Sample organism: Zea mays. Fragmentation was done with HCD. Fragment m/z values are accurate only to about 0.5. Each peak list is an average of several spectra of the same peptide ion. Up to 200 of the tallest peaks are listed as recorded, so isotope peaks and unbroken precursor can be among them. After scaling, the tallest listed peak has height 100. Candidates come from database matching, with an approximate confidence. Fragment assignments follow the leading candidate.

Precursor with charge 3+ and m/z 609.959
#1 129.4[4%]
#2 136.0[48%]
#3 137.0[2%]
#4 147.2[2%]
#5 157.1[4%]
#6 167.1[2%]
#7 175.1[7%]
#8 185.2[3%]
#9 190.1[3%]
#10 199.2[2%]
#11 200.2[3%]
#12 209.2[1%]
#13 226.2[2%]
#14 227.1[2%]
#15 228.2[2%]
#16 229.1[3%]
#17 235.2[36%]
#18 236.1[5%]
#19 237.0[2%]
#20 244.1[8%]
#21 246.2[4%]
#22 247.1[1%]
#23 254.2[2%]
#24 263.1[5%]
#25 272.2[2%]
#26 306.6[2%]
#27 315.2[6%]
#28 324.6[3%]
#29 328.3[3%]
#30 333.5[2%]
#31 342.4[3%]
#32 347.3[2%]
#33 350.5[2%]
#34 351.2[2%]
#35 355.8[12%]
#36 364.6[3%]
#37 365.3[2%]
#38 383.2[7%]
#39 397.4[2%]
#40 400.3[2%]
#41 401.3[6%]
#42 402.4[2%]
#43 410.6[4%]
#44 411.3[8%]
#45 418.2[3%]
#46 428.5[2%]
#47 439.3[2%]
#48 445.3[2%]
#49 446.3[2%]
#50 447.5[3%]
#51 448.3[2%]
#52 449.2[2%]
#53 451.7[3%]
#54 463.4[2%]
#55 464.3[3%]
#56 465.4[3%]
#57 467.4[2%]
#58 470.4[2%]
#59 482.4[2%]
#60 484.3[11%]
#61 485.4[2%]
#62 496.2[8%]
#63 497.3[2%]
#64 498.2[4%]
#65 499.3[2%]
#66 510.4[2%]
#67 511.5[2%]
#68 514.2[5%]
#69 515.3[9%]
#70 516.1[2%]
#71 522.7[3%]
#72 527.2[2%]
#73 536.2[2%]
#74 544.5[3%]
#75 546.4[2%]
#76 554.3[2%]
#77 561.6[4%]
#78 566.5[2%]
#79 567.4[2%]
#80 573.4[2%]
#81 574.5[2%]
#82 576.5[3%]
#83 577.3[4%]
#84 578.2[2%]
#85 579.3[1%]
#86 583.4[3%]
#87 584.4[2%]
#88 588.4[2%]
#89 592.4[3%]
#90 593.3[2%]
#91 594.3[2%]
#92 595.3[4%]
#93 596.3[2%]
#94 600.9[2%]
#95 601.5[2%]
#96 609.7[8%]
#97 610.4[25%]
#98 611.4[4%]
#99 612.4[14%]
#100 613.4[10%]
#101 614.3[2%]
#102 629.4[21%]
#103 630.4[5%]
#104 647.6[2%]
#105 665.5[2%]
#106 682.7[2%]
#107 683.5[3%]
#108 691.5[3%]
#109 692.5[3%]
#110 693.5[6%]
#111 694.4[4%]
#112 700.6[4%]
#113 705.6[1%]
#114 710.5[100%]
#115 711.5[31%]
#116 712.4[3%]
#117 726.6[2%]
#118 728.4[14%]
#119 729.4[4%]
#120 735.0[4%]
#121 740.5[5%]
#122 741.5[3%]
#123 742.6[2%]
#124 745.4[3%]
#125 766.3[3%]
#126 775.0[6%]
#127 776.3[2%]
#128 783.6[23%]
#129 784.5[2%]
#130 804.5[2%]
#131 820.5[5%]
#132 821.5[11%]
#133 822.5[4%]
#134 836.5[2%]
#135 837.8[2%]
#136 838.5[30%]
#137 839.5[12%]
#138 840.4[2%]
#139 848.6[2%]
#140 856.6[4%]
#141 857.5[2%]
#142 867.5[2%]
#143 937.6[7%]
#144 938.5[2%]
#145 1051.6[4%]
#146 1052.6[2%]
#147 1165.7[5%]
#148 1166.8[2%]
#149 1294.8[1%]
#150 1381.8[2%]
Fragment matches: 175.1: y1 +R | 383.2: y3 +HA | 484.3: y4 +T | 613.4: y5 +E | 710.5: y6 +P | 355.8: y6(2+) | 838.5: y7 +Q | 937.6: y8 +V | 1051.6: y9 +N | 1165.7: y10 +N | 583.4: y10(2+) | 691.5: y12(2+) +SE | 735.0: y13(2+) +S | 783.6: y14(2+) +P | 263.1: b2 +YV | 365.3: y3-18 | 595.3: y5-18 | 821.5: y7-17 | 235.2: a2 | 136.0: imm. Y | 485.4: y4 13C | 596.3: y5-18 13C | 614.3: y5 13C | 711.5: y6 13C | 822.5: y7-17 13C | 839.5: y7 13C | 938.5: y8 13C | 1052.6: y9 13C | 1166.8: y10 13C
Shortlist:
* YVPSSENNVQPETHAR, 0.99
Matched intensity: 49%
Bond coverage: 12 of 15